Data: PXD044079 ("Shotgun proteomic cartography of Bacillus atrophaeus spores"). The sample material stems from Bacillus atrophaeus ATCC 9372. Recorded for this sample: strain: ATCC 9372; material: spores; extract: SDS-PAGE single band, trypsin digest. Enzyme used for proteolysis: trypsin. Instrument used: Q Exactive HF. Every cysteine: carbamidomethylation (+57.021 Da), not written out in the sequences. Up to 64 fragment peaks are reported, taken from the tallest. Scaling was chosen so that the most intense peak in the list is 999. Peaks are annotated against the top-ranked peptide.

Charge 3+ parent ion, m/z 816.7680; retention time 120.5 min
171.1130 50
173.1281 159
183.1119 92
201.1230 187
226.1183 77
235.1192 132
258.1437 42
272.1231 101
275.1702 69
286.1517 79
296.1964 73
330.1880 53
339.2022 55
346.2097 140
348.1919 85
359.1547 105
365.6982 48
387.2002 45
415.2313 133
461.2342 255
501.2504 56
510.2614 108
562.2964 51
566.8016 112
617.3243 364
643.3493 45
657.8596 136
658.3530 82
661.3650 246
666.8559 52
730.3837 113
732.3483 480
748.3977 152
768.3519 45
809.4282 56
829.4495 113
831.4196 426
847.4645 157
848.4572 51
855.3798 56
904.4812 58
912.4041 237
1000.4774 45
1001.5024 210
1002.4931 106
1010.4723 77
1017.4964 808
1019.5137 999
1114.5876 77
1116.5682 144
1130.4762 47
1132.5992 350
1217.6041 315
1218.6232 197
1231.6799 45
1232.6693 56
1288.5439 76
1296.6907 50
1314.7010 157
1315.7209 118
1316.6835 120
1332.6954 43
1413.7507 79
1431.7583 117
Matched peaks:
y2 +QK: 275.1702
y3 +A: 346.2097
y4 +D: 461.2342
y6 +GV: 617.3243
y7 +D: 732.3483
y8 +V: 831.4196
y9 +W: 1017.4964
y10 +V: 1116.5682
y11 +T: 1217.6041
y12 +V: 1316.6835
b2 +HP: 235.1192
b5 +LDV: 562.2964
b6 +V: 661.3650
b7 +S: 748.3977
b8 +V: 847.4645
b9 +G: 904.4812
b10 +D: 1019.5137
b10^2: 510.2614
b11 +I: 1132.5992
b11^2: 566.8016
b12 +V: 1231.6799
b13 +T: 1332.6954
b13^2: 666.8559
b15^2 +VW: 809.4282
y2-NH3: 258.1437
y9-NH3: 1000.4774
b3-H2O: 330.1880
b6-H2O: 643.3493
b7-H2O: 730.3837
b7-H2O^2: 365.6982
b8-H2O: 829.4495
b8-H2O^2: 415.2313
b10-H2O: 1001.5024
b10-H2O^2: 501.2504
b11-H2O: 1114.5876
b13-H2O: 1314.7010
b13-H2O^2: 657.8596
b14-H2O: 1413.7507
VT-CO internal: 173.1281
VT-H2O internal: 183.1119
VT internal: 201.1230
VGD internal: 272.1231
VW internal: 286.1517
SVGD internal: 359.1547
TVW internal: 387.2002
Suggested sequence: HPLDVVSVGDIVTVWVDGVDAQK (prob. 0.99)
PTMs: none | Precursor error: +5.1 ppm | Backbone bonds with an ion: 17 of 22 | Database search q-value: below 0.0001 | Neutral mass: 2447.282 Da | Order not shown by the fragments: H1-P2, L3-V5, G18-V19, Q22-K23